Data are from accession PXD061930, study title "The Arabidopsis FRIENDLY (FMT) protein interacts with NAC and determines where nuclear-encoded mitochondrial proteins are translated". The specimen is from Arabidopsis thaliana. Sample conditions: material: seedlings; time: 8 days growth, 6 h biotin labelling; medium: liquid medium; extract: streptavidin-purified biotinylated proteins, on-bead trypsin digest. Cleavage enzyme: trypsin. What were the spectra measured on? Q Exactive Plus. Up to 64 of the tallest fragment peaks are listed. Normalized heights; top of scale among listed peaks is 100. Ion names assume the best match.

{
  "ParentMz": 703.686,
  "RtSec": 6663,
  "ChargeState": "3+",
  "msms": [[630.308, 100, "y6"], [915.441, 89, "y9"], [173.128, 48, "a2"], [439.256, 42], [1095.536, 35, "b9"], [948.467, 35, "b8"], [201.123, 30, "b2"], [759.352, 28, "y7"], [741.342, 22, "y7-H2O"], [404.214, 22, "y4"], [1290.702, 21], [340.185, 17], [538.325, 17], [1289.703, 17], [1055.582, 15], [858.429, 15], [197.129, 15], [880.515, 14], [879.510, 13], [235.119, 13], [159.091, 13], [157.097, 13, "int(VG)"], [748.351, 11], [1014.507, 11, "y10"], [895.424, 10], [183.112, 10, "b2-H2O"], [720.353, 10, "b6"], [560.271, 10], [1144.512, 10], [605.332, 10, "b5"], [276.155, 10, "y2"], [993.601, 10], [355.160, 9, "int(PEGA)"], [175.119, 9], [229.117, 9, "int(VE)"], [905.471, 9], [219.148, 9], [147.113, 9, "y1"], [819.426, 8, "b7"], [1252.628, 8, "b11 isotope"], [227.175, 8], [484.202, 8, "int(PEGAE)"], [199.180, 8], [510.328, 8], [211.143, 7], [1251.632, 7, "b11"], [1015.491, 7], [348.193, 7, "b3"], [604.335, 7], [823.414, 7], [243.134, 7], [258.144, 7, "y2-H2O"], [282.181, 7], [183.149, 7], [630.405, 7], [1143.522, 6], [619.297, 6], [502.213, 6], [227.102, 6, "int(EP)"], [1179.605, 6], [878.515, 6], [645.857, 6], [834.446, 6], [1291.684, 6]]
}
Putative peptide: SLFEKDVEFVGVEPEGAEK
Estimated probability: 99%
Runners-up: none found
Molecular formula: C95H145N21O33; Theoretical neutral mass: 2108.0314 Da; Intensity explained: 57%; Bond coverage: 14 of 18; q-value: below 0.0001; Observed mass: 2108.036 Da; Order taken from the database: S1-L2, E4-K5, P14-E15, G16-A17